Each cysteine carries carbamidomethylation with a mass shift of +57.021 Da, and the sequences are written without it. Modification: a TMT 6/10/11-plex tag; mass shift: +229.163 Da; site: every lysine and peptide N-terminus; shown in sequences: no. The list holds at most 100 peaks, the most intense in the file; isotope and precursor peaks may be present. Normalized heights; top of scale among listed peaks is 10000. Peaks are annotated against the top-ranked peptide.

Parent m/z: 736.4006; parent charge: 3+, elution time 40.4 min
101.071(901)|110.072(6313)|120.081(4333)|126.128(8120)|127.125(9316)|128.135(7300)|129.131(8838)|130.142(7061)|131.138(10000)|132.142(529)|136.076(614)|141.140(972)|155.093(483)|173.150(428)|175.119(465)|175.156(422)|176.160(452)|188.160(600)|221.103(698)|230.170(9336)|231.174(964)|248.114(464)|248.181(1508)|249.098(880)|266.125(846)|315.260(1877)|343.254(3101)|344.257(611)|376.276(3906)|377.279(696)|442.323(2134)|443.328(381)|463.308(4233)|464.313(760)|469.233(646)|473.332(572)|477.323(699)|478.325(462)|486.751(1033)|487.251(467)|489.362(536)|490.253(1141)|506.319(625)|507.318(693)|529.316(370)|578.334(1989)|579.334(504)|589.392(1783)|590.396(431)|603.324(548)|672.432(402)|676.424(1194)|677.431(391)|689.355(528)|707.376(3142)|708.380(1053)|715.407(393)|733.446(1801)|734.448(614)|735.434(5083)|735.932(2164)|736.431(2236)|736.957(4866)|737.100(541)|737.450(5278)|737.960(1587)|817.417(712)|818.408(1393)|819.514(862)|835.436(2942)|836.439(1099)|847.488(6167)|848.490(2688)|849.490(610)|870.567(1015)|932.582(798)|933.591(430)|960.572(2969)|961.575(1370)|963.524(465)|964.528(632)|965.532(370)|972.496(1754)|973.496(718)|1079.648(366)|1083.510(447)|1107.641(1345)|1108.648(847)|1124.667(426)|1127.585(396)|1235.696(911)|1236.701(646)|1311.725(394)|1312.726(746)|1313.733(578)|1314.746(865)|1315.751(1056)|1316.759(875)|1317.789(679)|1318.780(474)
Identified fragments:
- 101.071: Imm-Q
- 110.072: Imm-H
- 120.081: Imm-F
- 126.128: tag reporter
- 127.125: tag reporter
- 128.135: tag reporter
- 129.131: tag reporter
- 130.142: tag reporter
- 131.138: tag reporter
- 132.142: tag reporter isotope
- 230.170: intact tag
- 231.174: intact tag isotope
- 266.125: int. QH
- 315.260: a1
- 343.254: b1
- 344.257: b1 isotope
- 376.276: y1
- 377.279: y1 isotope
- 442.323: b2
- 443.328: b2 isotope
- 463.308: y2
- 464.313: y2 isotope
- 486.751: y6++
- 487.251: y6++ isotope
- 578.334: y3
- 579.334: y3 isotope
- 589.392: b3
- 590.396: b3 isotope
- 676.424: b4
- 677.431: b4 isotope
- 707.376: y4
- 708.380: y4 isotope
- 733.446: b5
- 734.448: b5 isotope
- 818.408: y5-NH3
- 835.436: y5
- 836.439: y5 isotope
- 847.488: b6
- 848.490: b6 isotope
- 849.490: b6 2nd isotope
- 932.582: a7
- 933.591: a7 isotope
- 960.572: b7
- 961.575: b7 isotope
- 972.496: y6
- 973.496: y6 isotope
- 1079.648: a8
- 1107.641: b8
- 1108.648: b8 isotope
- 1235.696: b9
- 1236.701: b9 isotope
Proposed peptide: IVFSGNLFQHQEDSK 0.99
Chemical formula: C94[13C]8H157N23[15N]2O29; Precursor mass error: +0.5 ppm; Explained intensity: 73%; Bond coverage: 14 of 14; Source protein: Protein Niban 2 (NIBAN2, Q96TA1); Protein positions: 69-83; Organism: Homo sapiens; Neutral mass: 2206.180 Da; Residues whose order the peaks leave open: none

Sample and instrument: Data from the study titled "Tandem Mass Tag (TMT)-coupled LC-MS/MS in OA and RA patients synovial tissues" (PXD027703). The sample derives from Homo sapiens. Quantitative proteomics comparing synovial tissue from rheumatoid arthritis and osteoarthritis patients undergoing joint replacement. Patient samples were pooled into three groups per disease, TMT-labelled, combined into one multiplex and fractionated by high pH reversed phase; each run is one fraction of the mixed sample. Recorded for this sample: run type: fraction series; material: synovial tissue; mixed groups: rheumatoid arthritis pools and osteoarthritis pools; extract: high pH reversed-phase peptide fraction. The proteins underwent trypsin digestion. Run on Q Exactive, fragmented with HCD.